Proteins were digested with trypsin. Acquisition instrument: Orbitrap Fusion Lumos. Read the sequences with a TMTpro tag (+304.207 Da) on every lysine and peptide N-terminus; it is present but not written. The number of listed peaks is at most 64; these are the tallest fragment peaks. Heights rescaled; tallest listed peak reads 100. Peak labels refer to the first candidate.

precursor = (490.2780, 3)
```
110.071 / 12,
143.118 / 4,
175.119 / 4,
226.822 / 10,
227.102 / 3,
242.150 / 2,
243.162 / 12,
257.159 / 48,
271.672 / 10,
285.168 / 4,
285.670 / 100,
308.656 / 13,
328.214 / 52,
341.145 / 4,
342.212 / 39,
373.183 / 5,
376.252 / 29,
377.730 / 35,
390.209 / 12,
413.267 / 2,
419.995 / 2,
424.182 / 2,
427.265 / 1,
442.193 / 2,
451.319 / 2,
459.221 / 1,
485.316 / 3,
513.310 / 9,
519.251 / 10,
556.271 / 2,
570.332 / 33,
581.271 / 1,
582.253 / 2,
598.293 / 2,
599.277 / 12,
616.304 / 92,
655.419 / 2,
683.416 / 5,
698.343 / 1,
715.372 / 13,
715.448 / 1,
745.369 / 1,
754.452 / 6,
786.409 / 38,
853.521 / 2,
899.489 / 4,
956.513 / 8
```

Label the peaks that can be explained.
175.119 → y1 +R
390.209 → y3 +NT
519.251 → y4 +E
616.304 → y5 +P
308.656 → y5(2+)
715.372 → y6 +V
786.409 → y7 +A
899.489 → y8 +I
956.513 → y9 +G
376.252 → b1 +A
513.310 → b2 +H
257.159 → b2(2+)
570.332 → b3 +G
285.670 → b3(2+)
683.416 → b4 +I
342.212 → b4(2+)
754.452 → b5 +A
377.730 → b5(2+)
853.521 → b6 +V
427.265 → b6(2+)
373.183 → y3-NH3
598.293 → y5-H2O
599.277 → y5-NH3
698.343 → y6-NH3
485.316 → a2
655.419 → a4
227.102 → int. PE
242.150 → int. GIA
341.145 → int. PEN
442.193 → int. PENT
110.071 → Imm-H

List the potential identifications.
AHGIAVPENTR
Probability: 99%
Not ruled out: -

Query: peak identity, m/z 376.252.
Ion: b1. m/z: 376.252. Corresponds to the first residue (A), charge 1+.

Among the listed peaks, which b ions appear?
b1, b2, b3, b4, b5 and b6.

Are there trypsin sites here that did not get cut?
There are none.